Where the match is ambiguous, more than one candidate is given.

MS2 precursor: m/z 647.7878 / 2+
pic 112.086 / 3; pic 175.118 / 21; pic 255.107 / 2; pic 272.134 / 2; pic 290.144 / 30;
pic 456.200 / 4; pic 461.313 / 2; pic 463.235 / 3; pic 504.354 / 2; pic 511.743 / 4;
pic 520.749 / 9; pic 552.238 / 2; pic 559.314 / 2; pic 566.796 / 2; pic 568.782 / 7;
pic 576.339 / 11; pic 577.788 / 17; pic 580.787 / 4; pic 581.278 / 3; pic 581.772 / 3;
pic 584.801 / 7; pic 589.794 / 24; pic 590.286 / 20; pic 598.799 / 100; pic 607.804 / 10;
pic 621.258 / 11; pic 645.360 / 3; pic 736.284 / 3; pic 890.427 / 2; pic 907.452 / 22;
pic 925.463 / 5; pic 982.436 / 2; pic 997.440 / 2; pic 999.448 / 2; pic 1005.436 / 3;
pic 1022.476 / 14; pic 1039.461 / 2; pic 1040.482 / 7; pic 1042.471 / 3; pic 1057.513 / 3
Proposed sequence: [+304.2071]-RDS[+79.9663]FDDR (99%)
PTMs: a TMTpro tag on the N-terminus and phosphorylation on S3
Chemical formula: C44[13C]7H81N14[15N]2O21P
Calculated mass: 1293.5675 Da
Order taken from the database: F4-D5
What each peak is:
pic 112.086 / 3 "imm(R-NH3)"; pic 175.118 / 21 "y1+"; pic 255.107 / 2 "unknown"; pic 272.134 / 2 "y2-H2O+"; pic 290.144 / 30 "y2+";
pic 456.200 / 4 "unknown"; pic 461.313 / 2 "b1+"; pic 463.235 / 3 "unknown"; pic 504.354 / 2 "unknown"; pic 511.743 / 4 "b6-H3PO4++";
pic 520.749 / 9 "unknown"; pic 552.238 / 2 "y4+"; pic 559.314 / 2 "b2-NH3+"; pic 566.796 / 2 "unknown"; pic 568.782 / 7 "unknown";
pic 576.339 / 11 "b2+"; pic 577.788 / 17 "unknown"; pic 580.787 / 4 "unknown"; pic 581.278 / 3 "unknown"; pic 581.772 / 3 "unknown";
pic 584.801 / 7 "unknown"; pic 589.794 / 24 "unknown"; pic 590.286 / 20 "unknown"; pic 598.799 / 100 "p-H3PO4++"; pic 607.804 / 10 "unknown";
pic 621.258 / 11 "y5-H3PO4+"; pic 645.360 / 3 "b3-H3PO4+"; pic 736.284 / 3 "y6-H3PO4+"; pic 890.427 / 2 "unknown"; pic 907.452 / 22 "b5-H3PO4+";
pic 925.463 / 5 "unknown"; pic 982.436 / 2 "unknown"; pic 997.440 / 2 "unknown"; pic 999.448 / 2 "unknown"; pic 1005.436 / 3 "b5+";
pic 1022.476 / 14 "b6-H3PO4+"; pic 1039.461 / 2 "unknown"; pic 1040.482 / 7 "unknown"; pic 1042.471 / 3 "unknown"; pic 1057.513 / 3 "unknown"

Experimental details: Experimental condition: fraction: 6. Digestion was done with trypsin. Dissociation method: HCD.